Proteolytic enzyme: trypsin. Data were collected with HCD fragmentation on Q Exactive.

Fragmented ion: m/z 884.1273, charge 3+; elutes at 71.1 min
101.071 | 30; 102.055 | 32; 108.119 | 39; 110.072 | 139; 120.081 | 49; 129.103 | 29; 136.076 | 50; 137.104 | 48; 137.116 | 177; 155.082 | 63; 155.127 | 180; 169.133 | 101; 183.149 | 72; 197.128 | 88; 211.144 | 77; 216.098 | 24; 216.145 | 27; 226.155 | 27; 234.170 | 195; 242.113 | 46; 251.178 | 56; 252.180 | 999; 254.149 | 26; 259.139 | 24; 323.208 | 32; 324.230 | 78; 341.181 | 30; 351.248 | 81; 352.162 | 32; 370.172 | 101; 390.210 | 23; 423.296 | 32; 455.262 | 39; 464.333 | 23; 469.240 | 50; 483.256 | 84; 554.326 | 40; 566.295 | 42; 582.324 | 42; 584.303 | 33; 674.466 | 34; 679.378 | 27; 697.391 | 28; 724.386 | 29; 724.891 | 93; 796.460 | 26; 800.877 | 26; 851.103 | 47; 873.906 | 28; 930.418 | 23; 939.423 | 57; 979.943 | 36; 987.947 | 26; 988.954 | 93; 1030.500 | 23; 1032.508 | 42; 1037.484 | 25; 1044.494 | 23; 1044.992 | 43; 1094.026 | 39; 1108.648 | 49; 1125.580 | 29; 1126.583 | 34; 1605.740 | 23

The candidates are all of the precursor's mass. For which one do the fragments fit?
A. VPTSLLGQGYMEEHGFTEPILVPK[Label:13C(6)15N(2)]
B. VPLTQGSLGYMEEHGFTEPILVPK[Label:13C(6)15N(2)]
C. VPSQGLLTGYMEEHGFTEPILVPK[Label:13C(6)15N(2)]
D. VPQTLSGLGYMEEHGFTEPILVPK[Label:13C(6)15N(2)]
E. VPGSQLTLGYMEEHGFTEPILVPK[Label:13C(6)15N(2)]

Final answer: E, VPGSQLTLGYMEEHGFTEPILVPK[Label:13C(6)15N(2)].

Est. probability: 99%
Interpreted peaks: y1 = 155.127, y2 = 252.180, y3 = 351.248, y4 = 464.333, y6 = 674.466, y10 = 1108.648, y23^3 = 851.103, b2 = 197.128, b3 = 254.149, b4 = 341.181, b5 = 469.240, b6 = 582.324, b8 = 796.460, b16^2 = 873.906, b18^2 = 988.954, b19^2 = 1037.484, b20^2 = 1094.026, y1-18 = 137.116, y2-18 = 234.170, b18-18^2 = 979.943, a2 = 169.133, a3 = 226.155, a6 = 554.326, internal-PG = 155.082, internal-PI-28 = 183.149, internal-PI = 211.144, internal-SQ = 216.098, internal-PGS = 242.113, internal-PIL = 324.230, internal-PGSQ = 370.172, internal-PILV = 423.296, internal-PGSQL = 483.256, internal-PGSQLT = 584.303, immonium Q = 101.071, immonium E = 102.055, immonium H = 110.072, immonium F = 120.081, immonium Y = 136.076